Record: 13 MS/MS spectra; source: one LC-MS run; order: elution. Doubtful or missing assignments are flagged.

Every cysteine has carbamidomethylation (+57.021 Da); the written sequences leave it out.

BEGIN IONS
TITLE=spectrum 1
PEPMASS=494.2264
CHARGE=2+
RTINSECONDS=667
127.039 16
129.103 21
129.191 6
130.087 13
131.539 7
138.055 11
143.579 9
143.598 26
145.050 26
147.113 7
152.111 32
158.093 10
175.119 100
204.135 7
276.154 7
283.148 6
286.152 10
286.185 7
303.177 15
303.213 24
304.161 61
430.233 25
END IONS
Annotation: no assignments
Top candidate: unknown

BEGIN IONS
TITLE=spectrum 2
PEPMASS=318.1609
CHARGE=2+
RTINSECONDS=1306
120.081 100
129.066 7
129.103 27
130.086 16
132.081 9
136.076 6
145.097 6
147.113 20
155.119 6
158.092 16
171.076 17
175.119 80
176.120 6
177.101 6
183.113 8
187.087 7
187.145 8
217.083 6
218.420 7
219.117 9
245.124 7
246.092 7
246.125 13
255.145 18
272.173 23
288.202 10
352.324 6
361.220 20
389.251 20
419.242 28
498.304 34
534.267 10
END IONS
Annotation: no assignments
Top candidate: no peptide assigned

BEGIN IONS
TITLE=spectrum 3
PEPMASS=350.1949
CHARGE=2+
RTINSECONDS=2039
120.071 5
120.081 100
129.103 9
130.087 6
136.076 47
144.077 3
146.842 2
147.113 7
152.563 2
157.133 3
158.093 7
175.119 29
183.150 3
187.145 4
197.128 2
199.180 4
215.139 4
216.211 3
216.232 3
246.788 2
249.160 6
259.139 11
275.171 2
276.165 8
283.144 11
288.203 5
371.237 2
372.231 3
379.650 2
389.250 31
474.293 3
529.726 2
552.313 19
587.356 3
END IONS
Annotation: no assignments
Top candidate: none found

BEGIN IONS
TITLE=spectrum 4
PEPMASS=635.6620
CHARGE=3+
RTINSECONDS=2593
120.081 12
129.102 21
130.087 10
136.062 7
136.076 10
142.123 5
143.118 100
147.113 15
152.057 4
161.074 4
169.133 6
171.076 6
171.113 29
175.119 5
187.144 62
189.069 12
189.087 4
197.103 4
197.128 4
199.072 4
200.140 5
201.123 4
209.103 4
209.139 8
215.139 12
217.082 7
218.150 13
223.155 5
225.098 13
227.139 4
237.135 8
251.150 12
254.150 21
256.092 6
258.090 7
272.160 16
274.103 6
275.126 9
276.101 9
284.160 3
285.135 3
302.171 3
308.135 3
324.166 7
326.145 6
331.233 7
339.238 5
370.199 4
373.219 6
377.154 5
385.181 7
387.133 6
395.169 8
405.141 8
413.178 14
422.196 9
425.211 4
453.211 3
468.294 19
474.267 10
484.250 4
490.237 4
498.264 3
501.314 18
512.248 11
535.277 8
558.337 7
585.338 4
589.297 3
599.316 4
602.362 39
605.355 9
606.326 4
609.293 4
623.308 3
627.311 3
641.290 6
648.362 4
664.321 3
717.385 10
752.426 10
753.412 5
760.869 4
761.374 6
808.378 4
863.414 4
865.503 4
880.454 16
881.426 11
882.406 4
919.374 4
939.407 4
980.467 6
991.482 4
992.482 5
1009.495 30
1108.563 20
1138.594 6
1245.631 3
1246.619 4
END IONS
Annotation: no assignments
Top candidate: none found
A peptide near this m/z would explain some peaks: MGSEIFHHLAK, 2+, precursor 635.32. Ions: y1+ 147.11, b2+ 189.07, y2+ 218.15, b3+ 276.10, y3+ 331.23, b4+ 405.14, y4+ 468.29, y5+ 605.36, y7+ 865.50, y10+ 1138.59

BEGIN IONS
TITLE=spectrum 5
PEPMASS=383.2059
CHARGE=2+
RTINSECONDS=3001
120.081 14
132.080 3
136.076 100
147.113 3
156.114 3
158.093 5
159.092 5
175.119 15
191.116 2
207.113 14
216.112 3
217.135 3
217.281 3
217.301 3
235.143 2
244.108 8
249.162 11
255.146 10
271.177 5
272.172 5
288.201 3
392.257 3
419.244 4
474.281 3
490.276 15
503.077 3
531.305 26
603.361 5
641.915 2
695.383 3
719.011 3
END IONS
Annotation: no assignments
Top candidate: no reliable match

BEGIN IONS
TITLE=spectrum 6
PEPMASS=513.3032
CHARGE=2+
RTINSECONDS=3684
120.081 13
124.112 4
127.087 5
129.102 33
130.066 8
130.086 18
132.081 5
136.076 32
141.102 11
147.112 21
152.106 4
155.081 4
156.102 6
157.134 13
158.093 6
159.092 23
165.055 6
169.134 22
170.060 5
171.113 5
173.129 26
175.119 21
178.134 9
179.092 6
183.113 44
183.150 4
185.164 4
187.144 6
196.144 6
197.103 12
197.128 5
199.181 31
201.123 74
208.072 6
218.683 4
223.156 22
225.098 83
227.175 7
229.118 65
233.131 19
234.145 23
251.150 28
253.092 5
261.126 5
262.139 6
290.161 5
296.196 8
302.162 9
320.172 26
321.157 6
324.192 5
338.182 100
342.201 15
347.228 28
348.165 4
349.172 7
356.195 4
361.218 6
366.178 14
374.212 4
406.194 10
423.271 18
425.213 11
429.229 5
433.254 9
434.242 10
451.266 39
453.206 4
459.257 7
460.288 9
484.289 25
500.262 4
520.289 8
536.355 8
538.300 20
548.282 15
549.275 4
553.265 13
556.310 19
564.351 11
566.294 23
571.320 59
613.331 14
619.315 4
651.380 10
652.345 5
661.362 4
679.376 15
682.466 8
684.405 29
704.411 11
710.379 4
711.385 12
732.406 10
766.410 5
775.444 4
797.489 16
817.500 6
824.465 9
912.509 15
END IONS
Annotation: no assignments
Top candidate: no reliable match

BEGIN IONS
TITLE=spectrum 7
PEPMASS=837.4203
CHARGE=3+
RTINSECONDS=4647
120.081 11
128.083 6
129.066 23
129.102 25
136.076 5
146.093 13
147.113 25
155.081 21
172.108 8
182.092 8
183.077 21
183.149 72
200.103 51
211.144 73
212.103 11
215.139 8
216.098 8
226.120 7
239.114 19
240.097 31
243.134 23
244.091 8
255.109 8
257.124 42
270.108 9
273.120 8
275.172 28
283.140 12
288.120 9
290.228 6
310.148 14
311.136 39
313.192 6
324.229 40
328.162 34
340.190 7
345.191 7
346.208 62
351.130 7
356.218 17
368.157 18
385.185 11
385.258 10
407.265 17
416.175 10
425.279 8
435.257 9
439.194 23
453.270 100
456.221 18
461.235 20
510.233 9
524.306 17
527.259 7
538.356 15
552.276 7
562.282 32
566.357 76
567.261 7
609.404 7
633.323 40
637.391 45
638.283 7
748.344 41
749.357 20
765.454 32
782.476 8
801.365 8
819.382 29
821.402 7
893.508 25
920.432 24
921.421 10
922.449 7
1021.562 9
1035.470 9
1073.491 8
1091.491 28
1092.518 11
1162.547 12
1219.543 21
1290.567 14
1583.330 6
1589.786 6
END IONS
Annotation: no assignments
Top candidate: unidentified

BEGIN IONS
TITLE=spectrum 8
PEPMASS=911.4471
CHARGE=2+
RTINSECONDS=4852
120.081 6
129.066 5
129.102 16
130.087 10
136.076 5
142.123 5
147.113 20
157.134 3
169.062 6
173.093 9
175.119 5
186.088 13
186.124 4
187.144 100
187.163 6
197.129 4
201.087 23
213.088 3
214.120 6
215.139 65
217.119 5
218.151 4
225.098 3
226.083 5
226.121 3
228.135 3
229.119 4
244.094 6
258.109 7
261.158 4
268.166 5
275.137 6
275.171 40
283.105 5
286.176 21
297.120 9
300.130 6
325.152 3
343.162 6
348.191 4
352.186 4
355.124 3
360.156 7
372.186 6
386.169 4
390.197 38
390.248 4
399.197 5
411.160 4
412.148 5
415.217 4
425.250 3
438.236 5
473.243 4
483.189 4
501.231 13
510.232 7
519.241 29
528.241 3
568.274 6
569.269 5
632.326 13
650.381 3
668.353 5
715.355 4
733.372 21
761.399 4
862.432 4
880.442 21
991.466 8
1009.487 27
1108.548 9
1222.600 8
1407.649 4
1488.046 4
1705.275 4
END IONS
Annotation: no assignments
Top candidate: not identified

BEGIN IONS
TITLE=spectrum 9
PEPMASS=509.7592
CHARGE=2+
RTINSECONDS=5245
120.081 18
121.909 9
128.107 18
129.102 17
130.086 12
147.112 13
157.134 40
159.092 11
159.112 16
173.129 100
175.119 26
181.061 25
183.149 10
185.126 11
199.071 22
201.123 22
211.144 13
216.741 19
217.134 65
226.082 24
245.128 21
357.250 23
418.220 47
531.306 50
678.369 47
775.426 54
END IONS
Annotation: no assignments
Top candidate: no confident match

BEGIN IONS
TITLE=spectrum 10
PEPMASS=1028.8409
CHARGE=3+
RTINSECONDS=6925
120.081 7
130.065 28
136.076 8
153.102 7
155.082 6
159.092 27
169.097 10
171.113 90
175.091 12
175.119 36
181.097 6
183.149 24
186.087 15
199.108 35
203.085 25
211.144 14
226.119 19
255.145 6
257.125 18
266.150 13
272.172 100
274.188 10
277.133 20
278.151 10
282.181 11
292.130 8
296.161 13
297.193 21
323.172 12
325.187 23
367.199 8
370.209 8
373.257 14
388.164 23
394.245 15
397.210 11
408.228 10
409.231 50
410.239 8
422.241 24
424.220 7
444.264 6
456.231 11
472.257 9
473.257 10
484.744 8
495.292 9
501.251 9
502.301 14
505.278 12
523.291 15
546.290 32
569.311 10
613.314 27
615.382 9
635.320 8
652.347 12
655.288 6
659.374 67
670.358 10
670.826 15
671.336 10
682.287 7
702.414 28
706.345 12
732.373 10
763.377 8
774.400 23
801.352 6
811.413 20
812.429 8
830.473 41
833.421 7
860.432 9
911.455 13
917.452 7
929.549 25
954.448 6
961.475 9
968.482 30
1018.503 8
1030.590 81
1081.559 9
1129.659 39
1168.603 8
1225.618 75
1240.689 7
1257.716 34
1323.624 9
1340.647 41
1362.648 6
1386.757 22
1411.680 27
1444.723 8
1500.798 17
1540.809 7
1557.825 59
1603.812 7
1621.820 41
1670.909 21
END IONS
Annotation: no assignments
Top candidate: no reliable match

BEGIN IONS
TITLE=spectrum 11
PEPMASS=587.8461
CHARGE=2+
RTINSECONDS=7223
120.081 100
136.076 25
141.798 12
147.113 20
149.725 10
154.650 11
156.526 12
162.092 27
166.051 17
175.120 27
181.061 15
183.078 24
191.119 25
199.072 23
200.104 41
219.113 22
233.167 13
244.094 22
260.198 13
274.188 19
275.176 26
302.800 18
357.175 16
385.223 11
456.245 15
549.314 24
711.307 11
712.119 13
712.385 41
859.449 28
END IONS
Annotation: no assignments
Top candidate: unidentified

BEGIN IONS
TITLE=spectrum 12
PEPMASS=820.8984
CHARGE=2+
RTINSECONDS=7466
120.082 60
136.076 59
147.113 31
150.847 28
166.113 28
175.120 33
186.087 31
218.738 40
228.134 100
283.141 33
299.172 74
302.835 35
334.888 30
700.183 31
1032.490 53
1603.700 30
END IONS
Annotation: {"147.11": "y1+ +K", "1032.49": "y9+", "228.13": "b2+ +LN", "299.17": "b3+ +A", "186.09": "int. NA", "120.08": "immonium F", "136.08": "immonium Y"}
Top candidate: LNAYFPNMGQAWTK, 0.80

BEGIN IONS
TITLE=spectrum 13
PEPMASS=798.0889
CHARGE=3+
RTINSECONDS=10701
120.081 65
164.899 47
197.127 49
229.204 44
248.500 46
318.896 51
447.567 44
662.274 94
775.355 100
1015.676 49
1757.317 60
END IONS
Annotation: {"662.27": "y5+", "775.36": "y6+ +L"}
Top candidate: ELALDWHGIAIALTLLDENER, 0.60

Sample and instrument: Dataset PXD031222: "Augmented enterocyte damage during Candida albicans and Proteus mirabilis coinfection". Organisms in this study: Candida albicans and Proteus mirabilis HI4320. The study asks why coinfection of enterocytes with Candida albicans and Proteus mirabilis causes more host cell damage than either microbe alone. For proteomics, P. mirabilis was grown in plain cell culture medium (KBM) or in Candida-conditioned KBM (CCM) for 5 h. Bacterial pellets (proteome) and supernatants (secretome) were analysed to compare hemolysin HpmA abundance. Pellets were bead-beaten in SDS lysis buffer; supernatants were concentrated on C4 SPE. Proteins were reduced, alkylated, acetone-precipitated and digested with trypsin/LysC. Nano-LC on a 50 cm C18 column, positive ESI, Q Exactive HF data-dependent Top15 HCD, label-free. The sample: strain: HI4320; medium: KBM cell culture medium; treatment: none (unconditioned medium); time: 5 h. Proteins were proteolysed with trypsin. Instrument: Q Exactive HF.